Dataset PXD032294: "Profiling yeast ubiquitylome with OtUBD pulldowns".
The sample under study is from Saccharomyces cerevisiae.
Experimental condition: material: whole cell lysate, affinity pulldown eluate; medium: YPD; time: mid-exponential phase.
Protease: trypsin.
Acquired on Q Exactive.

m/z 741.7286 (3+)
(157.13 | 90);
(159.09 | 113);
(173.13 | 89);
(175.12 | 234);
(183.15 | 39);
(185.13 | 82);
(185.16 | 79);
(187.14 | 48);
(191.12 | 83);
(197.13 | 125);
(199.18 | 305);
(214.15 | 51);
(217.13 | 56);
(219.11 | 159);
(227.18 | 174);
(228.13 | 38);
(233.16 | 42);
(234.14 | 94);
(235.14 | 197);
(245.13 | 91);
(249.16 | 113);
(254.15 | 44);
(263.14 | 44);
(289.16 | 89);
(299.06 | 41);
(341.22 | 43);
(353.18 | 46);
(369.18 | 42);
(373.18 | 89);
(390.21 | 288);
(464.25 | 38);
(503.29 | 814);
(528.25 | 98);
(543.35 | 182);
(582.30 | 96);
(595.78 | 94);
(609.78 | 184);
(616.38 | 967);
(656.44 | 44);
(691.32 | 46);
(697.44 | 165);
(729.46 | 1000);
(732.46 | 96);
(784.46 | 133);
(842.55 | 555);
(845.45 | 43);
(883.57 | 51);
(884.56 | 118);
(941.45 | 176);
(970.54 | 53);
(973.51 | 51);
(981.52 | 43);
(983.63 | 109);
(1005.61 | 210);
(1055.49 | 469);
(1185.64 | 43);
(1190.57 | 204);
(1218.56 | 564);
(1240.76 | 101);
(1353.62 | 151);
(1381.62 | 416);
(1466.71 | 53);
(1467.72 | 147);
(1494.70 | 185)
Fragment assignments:
- y1 +R, 175.12
- y2 +N, 289.16
- y3 +T, 390.21
- y4 +I, 503.29
- y5 +L, 616.38
- y6 +I, 729.46
- y7 +I, 842.55
- y8 +Y, 1005.61
- b2 +YV, 263.14
- b4 +YR, 582.30
- b7 +PFD, 941.45
- b8 +N, 1055.49
- b8^2, 528.25
- b9 +Y, 1218.56
- b9^2, 609.78
- b10 +Y, 1381.62
- b10^2, 691.32
- b11 +I, 1494.70
- y3-NH3, 373.18
- b2-H2O, 245.13
- a2, 235.14
- a9, 1190.57
- a10, 1353.62
- a11, 1466.71
- internal-II-CO, 199.18
- internal-II, 227.18
Assignment: YVYRPFDNYYIILITNR (probable)
Mods: none
Chemical formula: C107H155N25O27
Precursor error: +5.2 ppm
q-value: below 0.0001
Order taken from the database: Y1-V2, Y3-R4, P5-D7